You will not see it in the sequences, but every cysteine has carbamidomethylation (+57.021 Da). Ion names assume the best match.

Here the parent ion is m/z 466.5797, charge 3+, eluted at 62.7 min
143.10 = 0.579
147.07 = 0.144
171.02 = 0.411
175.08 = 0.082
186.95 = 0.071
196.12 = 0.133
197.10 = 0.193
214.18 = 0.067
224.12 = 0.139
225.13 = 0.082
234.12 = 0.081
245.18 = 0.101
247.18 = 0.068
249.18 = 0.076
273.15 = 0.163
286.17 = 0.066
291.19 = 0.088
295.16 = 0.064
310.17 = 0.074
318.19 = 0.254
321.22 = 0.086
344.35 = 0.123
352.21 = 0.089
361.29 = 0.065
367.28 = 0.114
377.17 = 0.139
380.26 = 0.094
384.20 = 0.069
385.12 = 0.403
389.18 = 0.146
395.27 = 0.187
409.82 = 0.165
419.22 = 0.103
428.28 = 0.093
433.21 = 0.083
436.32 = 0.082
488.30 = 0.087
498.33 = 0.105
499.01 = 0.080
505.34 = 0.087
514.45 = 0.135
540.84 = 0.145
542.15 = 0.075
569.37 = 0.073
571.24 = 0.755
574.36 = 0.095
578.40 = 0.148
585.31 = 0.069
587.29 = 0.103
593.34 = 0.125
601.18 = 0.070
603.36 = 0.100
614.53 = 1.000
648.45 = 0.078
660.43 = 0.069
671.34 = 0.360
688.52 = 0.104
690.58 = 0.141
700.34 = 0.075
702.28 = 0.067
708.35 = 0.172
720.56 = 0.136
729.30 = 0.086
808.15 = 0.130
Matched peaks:
ion	m/z
y_1	147.07
y_2	234.12
y_4	428.28
y_10^2	540.84
y_11^2	614.53
y_12^2	671.34
b_2	171.02
b_3	318.19
b_6	603.36
b_10^2	514.45
b_6-H2O	585.31
a_2	143.10
y_9^2 or b_10-H2O^2	505.34
Putative peptide: GLFATIHETGHSK
Confidence: 99%
PTMs: none
Molecular formula: C62H96N18O19
Share of listed intensity explained: 36%
Bond coverage: 8 of 12
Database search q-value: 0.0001
Measured neutral mass: 1396.717 Da

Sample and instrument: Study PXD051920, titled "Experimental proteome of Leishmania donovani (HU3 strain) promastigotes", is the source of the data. Organism(s): Leishmania donovani. Conditions of this sample: strain: HU3; material: promastigote cells; time: mid-logarithmic growth phase; medium: RPMI with 10% fetal bovine serum and hemin. Digestion was done with trypsin. The peptides were measured on LTQ Orbitrap Velos. Fragment m/z values are accurate only to about 0.5.